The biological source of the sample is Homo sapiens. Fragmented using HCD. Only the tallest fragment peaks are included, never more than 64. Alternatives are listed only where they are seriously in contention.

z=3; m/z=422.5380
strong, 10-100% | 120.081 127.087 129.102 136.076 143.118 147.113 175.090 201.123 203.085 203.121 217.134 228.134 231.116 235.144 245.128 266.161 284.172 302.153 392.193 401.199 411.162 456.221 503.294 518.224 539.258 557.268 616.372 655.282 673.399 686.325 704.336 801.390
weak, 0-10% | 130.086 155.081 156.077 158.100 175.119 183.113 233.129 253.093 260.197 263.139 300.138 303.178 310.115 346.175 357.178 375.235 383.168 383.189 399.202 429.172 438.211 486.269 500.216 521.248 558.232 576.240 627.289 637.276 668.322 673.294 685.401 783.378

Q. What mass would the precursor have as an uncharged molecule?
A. Subtract 1.00728 from the m/z and multiply the result by 3: 1264.592 Da.

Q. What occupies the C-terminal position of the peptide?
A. Residue: lysine (K).

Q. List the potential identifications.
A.
1. AMVYPFTGDHK, almost certain, 99%

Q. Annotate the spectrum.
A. y1+ +K (147.113), y2+ +H (284.172), y3+ +D (399.202), y4+ +G (456.221), y5+ +T (557.268), y6+ +F (704.336), y7+ +P (801.390), y7++ (401.199), b2+ +AM (203.085), b3+ +V (302.153), y1-H2O+ (129.102), y1-NH3+ (130.086), y2-H2O+ (266.161), y4-H2O+ (438.211), y5-H2O+ (539.258), y6-H2O+ (686.325), y7-H2O+ (783.378), y7-H2O++ (392.193), a2+ (175.090), int. MV-CO (203.121), int. PF-CO (217.134), int. MV (231.116), int. VY-CO (235.144), int. PF (245.128), int. DH (253.093), int. VY (263.139), int. GDH (310.115), int. PFT (346.175), int. TGDH (411.162), int. PFTGD (518.224), int. PFTGDH (655.282), imm(F) (120.081), imm(Y) (136.076)

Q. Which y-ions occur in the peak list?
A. y1, y2, y3, y4, y5, y6 and y7.

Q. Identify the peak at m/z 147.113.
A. Ion: y1+. m/z: 147.113. Corresponds to the last residue (K), charge 1+.

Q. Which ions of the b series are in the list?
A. b2 and b3.